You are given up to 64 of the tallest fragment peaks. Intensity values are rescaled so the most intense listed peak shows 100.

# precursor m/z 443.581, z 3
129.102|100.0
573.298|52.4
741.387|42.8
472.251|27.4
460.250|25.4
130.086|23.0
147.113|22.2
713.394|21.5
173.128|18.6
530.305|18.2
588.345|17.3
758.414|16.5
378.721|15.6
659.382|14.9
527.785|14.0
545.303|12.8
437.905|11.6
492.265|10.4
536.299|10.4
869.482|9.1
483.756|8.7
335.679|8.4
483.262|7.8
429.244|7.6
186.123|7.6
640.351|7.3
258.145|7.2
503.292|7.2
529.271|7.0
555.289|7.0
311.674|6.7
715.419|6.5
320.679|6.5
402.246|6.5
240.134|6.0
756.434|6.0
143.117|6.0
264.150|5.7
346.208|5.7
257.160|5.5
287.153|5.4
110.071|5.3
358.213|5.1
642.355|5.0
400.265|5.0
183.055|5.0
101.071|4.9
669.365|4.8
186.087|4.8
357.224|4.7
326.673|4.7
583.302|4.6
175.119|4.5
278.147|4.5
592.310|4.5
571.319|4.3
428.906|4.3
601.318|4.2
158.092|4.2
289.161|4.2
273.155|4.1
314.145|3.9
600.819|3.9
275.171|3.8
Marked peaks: 129.102: y(1)-H2O; 573.298: b(5); 741.387: b(7); 472.251: b(4); 460.250: y(4); 130.086: y(1)-NH3; 147.113: y(1); 713.394: a(7); 173.128: a(2); 588.345: y(5); 378.721: y(7)++; 659.382: y(6); 527.785: b(10)++; 545.303: a(5); 437.905: p-NH3+++; 492.265: b(9)++; 869.482: b(8); 483.756: b(9)-NH3++; 335.679: b(6)++; 483.262: b(9)-H2O++; 429.244: y(8)++; 258.145: y(2)-NH3; 555.289: b(5)-H2O; 756.434: y(7); 346.208: y(3); 257.160: y(2)-H2O; 287.153: b(5)++; 642.355: y(6)-NH3; 101.071: imm Q; 186.087: int NA; 357.224: b(3); 326.673: b(6)-H2O++; 583.302: b(11)-NH3++; 278.147: b(5)-H2O++; 571.319: y(5)-NH3; 158.092: int NA-CO; 314.145: int NAQ; 275.171: y(2)
Suggested sequence: SIRDTPAKNAQK
Probability: 0.99
Runners-up: none
Mods: none
Chemical formula: C55H97N19O19
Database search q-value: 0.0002
Measured neutral mass: 1327.721 Da
Residues whose order the peaks leave open: S1-R3

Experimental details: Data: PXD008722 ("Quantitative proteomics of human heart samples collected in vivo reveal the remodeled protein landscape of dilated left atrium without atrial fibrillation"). The sample material stems from Homo sapiens. Sample conditions: material: right atrium biopsy; clinical group: mitral valve regurgitation; fraction: 1. enzyme=trypsin. Instrument = Q Exactive; fragmentation = HCD.